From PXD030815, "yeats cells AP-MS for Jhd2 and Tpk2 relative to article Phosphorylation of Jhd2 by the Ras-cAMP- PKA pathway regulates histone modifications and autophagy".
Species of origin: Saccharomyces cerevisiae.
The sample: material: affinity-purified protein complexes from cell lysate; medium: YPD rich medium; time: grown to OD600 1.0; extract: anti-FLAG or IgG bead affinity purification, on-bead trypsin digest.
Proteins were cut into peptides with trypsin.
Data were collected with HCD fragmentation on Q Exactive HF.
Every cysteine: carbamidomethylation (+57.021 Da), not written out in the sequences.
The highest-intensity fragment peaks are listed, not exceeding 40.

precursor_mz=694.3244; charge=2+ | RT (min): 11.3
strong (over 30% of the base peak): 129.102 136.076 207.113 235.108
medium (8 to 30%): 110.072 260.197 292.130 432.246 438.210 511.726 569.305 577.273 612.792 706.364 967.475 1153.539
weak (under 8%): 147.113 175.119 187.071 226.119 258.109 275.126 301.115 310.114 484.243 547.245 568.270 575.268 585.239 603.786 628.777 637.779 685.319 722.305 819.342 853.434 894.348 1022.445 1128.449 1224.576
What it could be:
1. YAGENFHHGDKL (near certain)
PTMs: none; Bonds covered: 10 of 11; Species: Saccharomyces cerevisiae; Measured neutral mass: 1386.634 Da
Interpreted peaks: 110.07 [imm. H] | 136.08 [imm. Y] | 187.07 [GE internal] | 207.11 [a2+] | 235.11 [b2+] | 258.11 [AGE internal] | 260.20 [y2+] | 275.13 [HH internal] | 292.13 [b3+] | 301.12 [GEN internal] | 310.11 [HGD internal] | 432.25 [y4+] | 438.21 [HGDK internal] | 484.24 [y8++] | 568.27 [y10-H2O++] | 569.31 [y5+] | 577.27 [y10++] | 603.79 [y11-H2O++] | 612.79 [y11++] | 628.78 [b11++] | 685.32 [parent-H2O++] | 706.36 [y6+] | 819.34 [b7+] | 853.43 [y7+] | 967.48 [y8+] | 1128.45 [b10+] | 1153.54 [y10+] | 1224.58 [y11+]